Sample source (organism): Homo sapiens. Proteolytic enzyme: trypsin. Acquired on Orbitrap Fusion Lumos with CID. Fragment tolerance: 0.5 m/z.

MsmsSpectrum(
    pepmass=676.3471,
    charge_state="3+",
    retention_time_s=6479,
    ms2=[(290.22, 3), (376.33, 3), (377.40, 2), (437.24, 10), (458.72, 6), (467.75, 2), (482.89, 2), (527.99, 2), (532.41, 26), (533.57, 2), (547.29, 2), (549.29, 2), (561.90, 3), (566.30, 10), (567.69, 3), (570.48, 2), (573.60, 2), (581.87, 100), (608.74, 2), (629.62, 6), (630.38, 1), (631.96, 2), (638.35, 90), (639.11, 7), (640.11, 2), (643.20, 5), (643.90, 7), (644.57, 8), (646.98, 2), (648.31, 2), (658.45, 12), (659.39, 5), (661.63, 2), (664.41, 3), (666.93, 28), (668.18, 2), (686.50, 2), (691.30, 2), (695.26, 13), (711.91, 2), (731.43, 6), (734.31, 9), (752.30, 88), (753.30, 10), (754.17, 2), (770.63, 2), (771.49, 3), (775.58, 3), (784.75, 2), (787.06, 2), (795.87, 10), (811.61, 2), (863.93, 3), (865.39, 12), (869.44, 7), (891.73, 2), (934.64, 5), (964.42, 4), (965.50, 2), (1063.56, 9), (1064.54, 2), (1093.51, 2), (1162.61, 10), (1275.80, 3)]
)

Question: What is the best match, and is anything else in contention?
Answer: [+229.1629]-QVLNSYEVLGEEFDR, secure

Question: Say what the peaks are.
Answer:
y2: 290.22
y3: 437.24
y4: 566.30
y5: 695.26
y6: 752.30
y7: 865.39
y8: 964.42
y9: 1093.51
y9^2: 547.29
b3: 570.48
b5: 771.49
b6: 934.64
b7: 1063.56
b7^2: 532.41
b8: 1162.61
b8^2: 581.87
b9: 1275.80
b9^2: 638.35
b10^2: 666.93
b11^2: 731.43
b12^2: 795.87
b13^2: 869.44
y4-17: 549.29
y6-18: 734.31
b12-18^2: 787.06
y6 M+1: 753.30
y8 M+1: 965.50
b7 M+1: 1064.54

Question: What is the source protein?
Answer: HAUS augmin-like complex subunit 4 (HAUS4, Q9H6D7), residues 322 to 336.

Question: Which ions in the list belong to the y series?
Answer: y2, y3, y4, y5, y6, y7, y8 and y9.

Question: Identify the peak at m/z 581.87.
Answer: The ion b8^2 gives the peak at m/z 581.87; it corresponds to the first 8 residues (QVLNSYEV), charge 2+.